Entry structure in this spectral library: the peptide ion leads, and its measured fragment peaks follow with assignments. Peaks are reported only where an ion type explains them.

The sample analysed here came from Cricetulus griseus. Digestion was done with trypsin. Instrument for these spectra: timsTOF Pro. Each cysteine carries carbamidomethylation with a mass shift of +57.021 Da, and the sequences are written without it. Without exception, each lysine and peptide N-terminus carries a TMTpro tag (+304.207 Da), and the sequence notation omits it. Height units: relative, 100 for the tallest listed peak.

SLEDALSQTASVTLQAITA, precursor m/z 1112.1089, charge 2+
101.071 <4> [immonium Q]  191.103 <3> [y2+]
216.098 <2> [SQ internal]  230.112 <4> [QT internal]
820.446 <5> [b5+]  933.521 <28> [b6+]
1020.545 <5> [b7+]  1103.108 <2> [precursor-H2O++]
1131.588 <3> [b8-NH3+]  1148.609 <8> [b8+]
1320.695 <12> [b10+]  1389.715 <11> [b11-H2O+]
1488.779 <48> [b12-H2O+]  1506.792 <5> [b12+]
1589.855 <17> [y16+]  1607.845 <19> [b13+]
1702.920 <35> [b14-H2O+]  1848.980 <4> [b15+]
1902.005 <11> [b16-H2O+]  1920.026 <100> [b16+]
2134.157 <13> [b18+]
P(correct): 99%

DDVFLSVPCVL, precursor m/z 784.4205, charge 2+
120.081 <100> [immonium F]  357.160 <23> [VPC internal]
391.201 <15> [y3+]  488.253 <44> [y4+]
535.267 <42> [b2+]  634.335 <74> [b3+]
781.404 <94> [b4+]  866.494 <10> [a5+]
894.490 <46> [b5+]  963.508 <88> [b6-H2O+]
981.519 <73> [b6+]  1052.588 <8> [a7+]
1062.578 <52> [b7-H2O+]  1080.588 <18> [b7+]
P(correct): 99%

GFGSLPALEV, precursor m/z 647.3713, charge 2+
118.087 <10> [y1+]  120.082 <25> [immonium F]
229.120 <3> [y2-H2O+]  282.181 <2> [LPA internal]
362.236 <1> [b1+]  411.223 <6> [PALE internal]
509.314 <6> [b2+]  528.308 <3> [y5+]
538.332 <1> [a3+]  566.327 <11> [b3+]
635.343 <26> [b4-H2O+]  641.391 <4> [y6+]
653.355 <78> [b4+]  748.431 <9> [b5-H2O+]
766.439 <100> [b5+]  863.500 <3> [b6+]
934.531 <24> [b7+]  1019.623 <2> [a8+]
1047.625 <1> [b8+]
P(correct): 99%